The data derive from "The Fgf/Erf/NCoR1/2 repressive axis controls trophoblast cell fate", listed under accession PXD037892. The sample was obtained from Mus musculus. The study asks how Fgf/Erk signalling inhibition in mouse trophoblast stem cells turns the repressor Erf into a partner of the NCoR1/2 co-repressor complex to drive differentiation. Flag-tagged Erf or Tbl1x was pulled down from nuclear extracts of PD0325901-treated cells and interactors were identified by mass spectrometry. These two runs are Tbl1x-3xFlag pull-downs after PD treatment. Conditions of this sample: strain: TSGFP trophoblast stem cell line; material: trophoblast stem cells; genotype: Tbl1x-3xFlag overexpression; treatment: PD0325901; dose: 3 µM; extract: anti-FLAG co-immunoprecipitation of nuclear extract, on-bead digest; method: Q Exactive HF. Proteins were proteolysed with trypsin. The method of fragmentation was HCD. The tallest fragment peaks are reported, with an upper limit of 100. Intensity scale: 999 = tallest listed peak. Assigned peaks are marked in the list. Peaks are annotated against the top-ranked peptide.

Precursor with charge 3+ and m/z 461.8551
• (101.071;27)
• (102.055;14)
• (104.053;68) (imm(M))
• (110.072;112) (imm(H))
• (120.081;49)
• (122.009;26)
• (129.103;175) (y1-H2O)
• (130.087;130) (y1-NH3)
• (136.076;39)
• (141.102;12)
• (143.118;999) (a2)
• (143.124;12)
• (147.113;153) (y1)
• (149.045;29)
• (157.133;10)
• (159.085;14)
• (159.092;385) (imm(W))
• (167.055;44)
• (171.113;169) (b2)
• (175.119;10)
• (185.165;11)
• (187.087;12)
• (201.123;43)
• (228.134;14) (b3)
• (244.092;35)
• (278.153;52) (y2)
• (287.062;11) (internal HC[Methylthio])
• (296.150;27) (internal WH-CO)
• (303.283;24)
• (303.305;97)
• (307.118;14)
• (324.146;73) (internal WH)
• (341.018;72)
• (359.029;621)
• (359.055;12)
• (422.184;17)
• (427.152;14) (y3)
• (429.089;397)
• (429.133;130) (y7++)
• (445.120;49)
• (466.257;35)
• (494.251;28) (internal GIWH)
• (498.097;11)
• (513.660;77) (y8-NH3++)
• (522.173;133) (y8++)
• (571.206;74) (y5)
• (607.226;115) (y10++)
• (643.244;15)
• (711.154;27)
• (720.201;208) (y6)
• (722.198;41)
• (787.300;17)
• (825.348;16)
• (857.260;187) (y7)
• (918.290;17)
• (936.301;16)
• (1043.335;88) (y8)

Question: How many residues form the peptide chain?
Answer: The peptide has 12 residues.

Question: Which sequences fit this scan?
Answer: AVGIWHC[Methylthio]GSC[Methylthio]MK (99%)

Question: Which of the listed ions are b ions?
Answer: b2 and b3.

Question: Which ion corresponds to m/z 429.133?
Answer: m/z: 429.133 | Ion: y7++ | Description: the last 7 residues (HCGSCMK), charge 2+

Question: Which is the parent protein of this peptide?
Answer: Large ribosomal subunit protein eL43 (Rpl37a, P61514), residues 51 to 62.

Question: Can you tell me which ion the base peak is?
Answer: Peak at m/z 143.118, assigned a2: the first 2 residues (AV), charge 1+, minus CO.